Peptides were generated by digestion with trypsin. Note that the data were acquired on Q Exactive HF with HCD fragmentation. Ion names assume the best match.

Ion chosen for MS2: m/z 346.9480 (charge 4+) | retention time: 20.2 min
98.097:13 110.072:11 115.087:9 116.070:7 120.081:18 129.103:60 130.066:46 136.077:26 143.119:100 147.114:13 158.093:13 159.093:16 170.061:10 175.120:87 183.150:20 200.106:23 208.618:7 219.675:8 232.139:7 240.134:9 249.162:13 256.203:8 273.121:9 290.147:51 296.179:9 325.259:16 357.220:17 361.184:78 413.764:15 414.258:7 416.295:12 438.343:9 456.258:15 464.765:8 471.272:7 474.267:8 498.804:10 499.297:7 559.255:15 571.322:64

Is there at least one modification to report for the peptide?
Yes. Mods: methylation on K6.

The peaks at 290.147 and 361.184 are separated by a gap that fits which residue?
The two peaks differ by 71.037; this matches alanine (A), residue mass 71.037.

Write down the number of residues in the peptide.
It has 11 residues.

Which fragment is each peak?
y1 +R 175.120
y2 +D 290.147
y3 +A 361.184
y4 +I 474.267
y5 +P 571.322
y6++ +K[+14.0157] 357.220
y7++ +L 413.764
y8++ +D 471.272
b4 559.255
b7++ +LK[+14.0157]P 456.258
y1-NH3 158.093
y2-NH3 273.121
b2-H2O 240.134
int. LK[+14.0157] 256.203
imm(W) 159.093

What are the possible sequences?
KEWDLK[+14.0157]PIADR
Probability: 90%

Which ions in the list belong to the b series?
b4 and b7.

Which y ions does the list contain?
y1, y2, y3, y4, y5, y6, y7 and y8.

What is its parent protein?
Delta-1-pyrroline-5-carboxylate dehydrogenase, mitochondrial (ALDH4A1, P30038), residues 114 to 124.